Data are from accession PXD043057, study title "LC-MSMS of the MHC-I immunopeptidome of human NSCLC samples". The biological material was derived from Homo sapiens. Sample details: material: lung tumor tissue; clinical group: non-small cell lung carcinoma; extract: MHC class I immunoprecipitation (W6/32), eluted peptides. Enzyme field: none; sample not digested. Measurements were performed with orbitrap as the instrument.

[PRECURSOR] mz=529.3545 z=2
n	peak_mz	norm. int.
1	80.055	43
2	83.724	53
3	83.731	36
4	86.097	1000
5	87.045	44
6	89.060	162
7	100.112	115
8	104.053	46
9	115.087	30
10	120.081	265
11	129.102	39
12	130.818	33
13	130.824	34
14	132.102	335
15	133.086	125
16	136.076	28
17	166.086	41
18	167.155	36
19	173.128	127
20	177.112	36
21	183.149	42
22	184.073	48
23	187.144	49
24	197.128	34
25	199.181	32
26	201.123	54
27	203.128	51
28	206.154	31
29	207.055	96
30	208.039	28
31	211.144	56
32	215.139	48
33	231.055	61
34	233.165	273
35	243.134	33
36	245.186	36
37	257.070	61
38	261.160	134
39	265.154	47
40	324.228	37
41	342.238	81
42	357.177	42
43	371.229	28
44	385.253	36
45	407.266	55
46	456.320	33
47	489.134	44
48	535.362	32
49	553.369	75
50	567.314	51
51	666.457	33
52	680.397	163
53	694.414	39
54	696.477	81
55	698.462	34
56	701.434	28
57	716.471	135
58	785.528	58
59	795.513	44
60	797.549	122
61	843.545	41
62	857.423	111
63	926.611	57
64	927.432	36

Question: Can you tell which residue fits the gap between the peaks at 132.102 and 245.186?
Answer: The distance between the peaks is 113.084, which fits the residue mass of leucine or isoleucine (L/I), 113.084.

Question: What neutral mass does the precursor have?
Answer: 1056.694 Da, the result of (m/z minus 1.00728) times 2.

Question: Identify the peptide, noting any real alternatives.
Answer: FLLKLTPLL
ID confidence: 0.99
Other candidates: none

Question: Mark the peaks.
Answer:
* 86.10 = L/I immonium
* 120.08 = F immonium
* 132.10 = y1
* 183.15 = int(PL-CO)
* 187.14 = int(LT-CO)
* 197.13 = int(LT-H2O)
* 211.14 = int(PL)
* 215.14 = int(LT)
* 233.17 = a2
* 245.19 = y2
* 261.16 = b2
* 324.23 = y3-H2O
* 342.24 = y3
* 407.27 = b7²⁺
* 456.32 = int(LKLT)
* 666.46 = y6-H2O
* 698.46 = b6-H2O
* 716.47 = b6
* 795.51 = b7-H2O
* 797.55 = y7
* 926.61 = b8

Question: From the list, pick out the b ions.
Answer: b2, b6, b7 and b8.

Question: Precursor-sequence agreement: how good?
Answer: Calc. m/z 529.3546, error -0.2 ppm.

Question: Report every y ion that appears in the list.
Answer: y1, y2, y3 and y7.

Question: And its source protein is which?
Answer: Mediator of RNA polymerase II transcription subunit 24 (MED24, O75448), residues 340 to 348.